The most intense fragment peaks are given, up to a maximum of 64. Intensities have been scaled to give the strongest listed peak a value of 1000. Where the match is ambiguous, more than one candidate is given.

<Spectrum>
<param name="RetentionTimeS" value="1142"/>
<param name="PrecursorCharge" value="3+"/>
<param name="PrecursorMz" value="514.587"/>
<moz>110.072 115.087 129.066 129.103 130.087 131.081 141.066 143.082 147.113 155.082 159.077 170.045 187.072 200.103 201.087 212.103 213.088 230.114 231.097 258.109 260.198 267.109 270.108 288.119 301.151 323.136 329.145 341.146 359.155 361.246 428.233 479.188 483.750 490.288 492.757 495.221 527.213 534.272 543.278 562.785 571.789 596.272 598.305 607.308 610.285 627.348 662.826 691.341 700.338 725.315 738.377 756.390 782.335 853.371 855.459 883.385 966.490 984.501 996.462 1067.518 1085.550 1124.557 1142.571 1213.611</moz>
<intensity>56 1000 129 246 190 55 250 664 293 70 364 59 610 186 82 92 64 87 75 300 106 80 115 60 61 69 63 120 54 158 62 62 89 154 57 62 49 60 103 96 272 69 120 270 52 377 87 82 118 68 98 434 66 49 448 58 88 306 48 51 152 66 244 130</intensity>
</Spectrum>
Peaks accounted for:
- a2+, 115.087
- b2+, 143.082
- int GE, 187.072
- y7+, 855.459
- y6+, 756.390
- y5+, 627.348
- int GT, 159.077
- y8+, 984.501
- int AGE, 258.109
- y1+, 147.113
- y10++, 571.789
- y11++, 607.308
- int GT-H2O, 141.066
- y1-H2O+, 129.103
- y10+, 1142.571
- y1-NH3+, 130.087
- b3+, 200.103
- y3+, 361.246
- y4+, 490.288
- y9+, 1085.550
- y11+, 1213.611
- int AG, 129.066
- y11-H2O++, 598.305
- y13++, 700.338
- int GTE-H2O, 270.108
- y2+, 260.198
- y9++, 543.278
- y6-H2O+, 738.377
- y10-H2O++, 562.785
- int AGT-H2O, 212.103
- y8-H2O++, 483.750
- y8-H2O+, 966.490
- y12-H2O++, 662.826
- int AGT, 230.114
- y13-H2O++, 691.341
- int EA, 201.087
- int EH, 267.109
- int TE, 231.097
- y10-H2O+, 1124.557
- int TE-H2O, 213.088
- b4+, 329.145
- int EVEH, 495.221
- y7++, 428.233
- a4+, 301.151
- int GTE, 288.119
- y9-H2O++, 534.272
- y8++, 492.757
- Imm-H, 110.072
- int GT-CO, 131.081
- int EAGT, 359.155
Call: AAGEAGTEVEHETLK
Estimated probability: 0.99
Modified residues: none
Chemical formula: C64H104N18O26
Calculated monoisotopic mass: 1540.7369 Da
Share of listed intensity explained: 91%
Backbone bonds with an ion: 13 of 14
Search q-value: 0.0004
Neutral mass: 1540.739 Da

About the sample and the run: In terms of species, the sample is from Ursus arctos arctos. Plasma proteomics of wild subadult Scandinavian brown bears sampled during hibernation (winter) and in the active state (summer). Paired winter and summer samples from the same bears allow identification of proteins linked to hibernation physiology. EDTA plasma denatured with deoxycholate, reduced, alkylated, 50K MWCO filtration, permeate trypsin digested, StageTip desalted; nanoLC (C18, 60 min gradient) Q Exactive HF, data-dependent top-20 HCD, positive mode. Proteolysis: trypsin. Instrument and fragmentation method: Q Exactive HF, HCD.